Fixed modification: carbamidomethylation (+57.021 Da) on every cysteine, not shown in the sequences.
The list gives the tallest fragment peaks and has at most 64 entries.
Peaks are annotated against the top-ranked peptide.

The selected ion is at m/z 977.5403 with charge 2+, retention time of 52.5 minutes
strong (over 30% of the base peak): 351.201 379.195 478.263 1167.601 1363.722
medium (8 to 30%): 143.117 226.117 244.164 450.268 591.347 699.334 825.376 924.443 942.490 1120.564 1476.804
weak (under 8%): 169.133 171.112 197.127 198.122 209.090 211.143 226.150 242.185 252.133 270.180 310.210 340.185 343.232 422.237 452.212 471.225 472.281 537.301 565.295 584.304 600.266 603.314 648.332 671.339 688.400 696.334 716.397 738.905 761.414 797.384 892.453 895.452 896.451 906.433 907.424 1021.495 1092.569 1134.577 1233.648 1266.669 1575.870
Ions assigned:
244.164: y2 +PK
343.232: y3 +V
603.314: y5 +ME
716.397: y6 +I
942.490: y8 +PE
1167.601: y10 +PQ
584.304: y10++
1266.669: y11 +V
1363.722: y12 +P
1476.804: y13 +L
738.905: y13++
1575.870: y14 +V
209.090: b2 +(-17.03)-QP
379.195: b4 +AV
478.263: b5 +V
591.347: b6 +L
688.400: b7 +P
252.133: a3
351.201: a4
450.268: a5
143.117: AV-CO internal
169.133: PV-CO internal
171.112: AV internal
197.127: PV internal
198.122: PQ-CO internal
211.143: LP internal
226.117: PQ internal
270.180: AVV internal
310.210: VLP internal
340.185: PEI internal
422.237: PVPQ internal
452.212: PQPE internal
471.225: PEIM internal
565.295: PQPEI internal
600.266: PEIME internal
648.332: PVPQPE internal
696.334: PQPEIM internal
699.334: PEIMEV internal
Putative peptide: (-17.03)-QPAVVLPVPQPEIMEVPK - 99%
Mods: cyclisation to pyroglutamate on the N-terminus; Calculated monoisotopic mass: 1953.0645 Da; Precursor error: +0.8 ppm; Share of listed intensity explained: 86%; Cleavages seen: 11 of 17; From protein: Beta-casein (CSN2, P05814)

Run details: Species of origin: Homo sapiens. Recorded for this sample: material: breast milk. Fragmentation by HCD.